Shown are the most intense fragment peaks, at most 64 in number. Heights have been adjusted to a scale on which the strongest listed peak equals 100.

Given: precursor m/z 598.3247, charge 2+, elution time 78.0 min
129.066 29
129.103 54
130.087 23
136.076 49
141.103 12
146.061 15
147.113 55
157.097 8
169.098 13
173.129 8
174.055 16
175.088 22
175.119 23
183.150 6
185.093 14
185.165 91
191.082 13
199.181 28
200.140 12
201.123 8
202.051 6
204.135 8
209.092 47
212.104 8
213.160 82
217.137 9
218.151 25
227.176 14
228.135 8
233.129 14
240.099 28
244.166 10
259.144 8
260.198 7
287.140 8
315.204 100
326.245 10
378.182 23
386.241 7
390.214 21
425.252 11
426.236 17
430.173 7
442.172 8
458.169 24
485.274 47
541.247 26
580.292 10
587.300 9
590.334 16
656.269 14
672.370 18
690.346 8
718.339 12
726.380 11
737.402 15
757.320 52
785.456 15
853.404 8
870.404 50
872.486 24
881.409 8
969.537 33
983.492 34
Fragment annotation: 147.113 = y(1), 218.151 = y(2), 378.182 = y(3), 541.247 = y(4), 656.269 = y(5), 757.320 = y(6), 870.404 = y(7), 983.492 = y(8), 213.160 = b(2), 326.245 = b(3), 129.103 = y(1)-H2O, 130.087 = y(1)-NH3, 200.140 = y(2)-H2O, 201.123 = y(2)-NH3, 185.165 = a(2), 136.076 = imm(Y)
Peptide call: VLILTDYC[+57.0215]AK
Estimated confidence: near certain
Also possible: none
PTMs: carbamidomethylation on C8; Chemical formula: C54H90N12O16S; Matched intensity: 43%; Bonds covered: 8 of 9; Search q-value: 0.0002; Precursor neutral mass: 1194.635 Da; Order not fixed by the main ion series: V1-L2

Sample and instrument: Origin (species): Bombyx mori. Proteins were subjected to digestion with trypsin. Acquired on Orbitrap Exploris 480 with HCD.